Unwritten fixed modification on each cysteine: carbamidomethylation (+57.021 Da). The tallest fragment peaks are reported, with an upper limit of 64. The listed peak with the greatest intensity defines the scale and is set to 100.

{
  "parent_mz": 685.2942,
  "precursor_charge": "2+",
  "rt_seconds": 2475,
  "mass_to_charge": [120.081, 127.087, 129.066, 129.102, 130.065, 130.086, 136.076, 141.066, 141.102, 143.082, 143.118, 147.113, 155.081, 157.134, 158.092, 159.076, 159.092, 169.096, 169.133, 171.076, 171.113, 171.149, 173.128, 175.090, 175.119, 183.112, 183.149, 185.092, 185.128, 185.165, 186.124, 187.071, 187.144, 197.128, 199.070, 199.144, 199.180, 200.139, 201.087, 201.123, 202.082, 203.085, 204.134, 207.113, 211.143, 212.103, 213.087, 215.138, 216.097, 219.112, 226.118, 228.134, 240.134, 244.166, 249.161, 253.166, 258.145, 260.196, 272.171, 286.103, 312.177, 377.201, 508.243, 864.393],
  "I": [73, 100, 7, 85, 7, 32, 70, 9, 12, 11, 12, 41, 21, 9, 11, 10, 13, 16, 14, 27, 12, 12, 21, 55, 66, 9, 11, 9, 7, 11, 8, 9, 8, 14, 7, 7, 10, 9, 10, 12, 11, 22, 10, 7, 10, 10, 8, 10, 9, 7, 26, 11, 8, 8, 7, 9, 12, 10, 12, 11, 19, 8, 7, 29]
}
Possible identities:
* AMSTDPGAMMTEK (probable, 90%)
Modifications: none; Calculated monoisotopic mass: 1368.5724 Da; Precursor error: +1.1 ppm; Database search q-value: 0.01; Protein match: Putative 3-hydroxybutyryl-CoA dehydratase (BN381_400021, R4Z1A1)
Explained peaks: 129.10 (y1-H2O) | 130.09 (y1-NH3) | 147.11 (y1) | 175.09 (a2) | 203.09 (b2) | 258.15 (y2-H2O) | 377.20 (y3) | 508.24 (y4) | 864.39 (y8)

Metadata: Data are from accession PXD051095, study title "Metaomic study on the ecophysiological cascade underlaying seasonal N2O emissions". Long-term metaproteomics, resolved with metagenomes, was combined with ex situ kinetic tests to study the ecophysiology of a nitrous oxide (N2O)-emitting wastewater treatment plant community across seasons. The aim was to find the environmental and operational triggers of nitrification imbalance that lead to N2O emissions. Runs are activated sludge biomass samples collected over time. Recorded for this sample: organism: wastewater treatment plant microbial community; extract: total protein, tryptic peptides. The peptides come from proteins digested with trypsin. Tandem mass spectra were obtained on Q Exactive Plus by means of HCD fragmentation.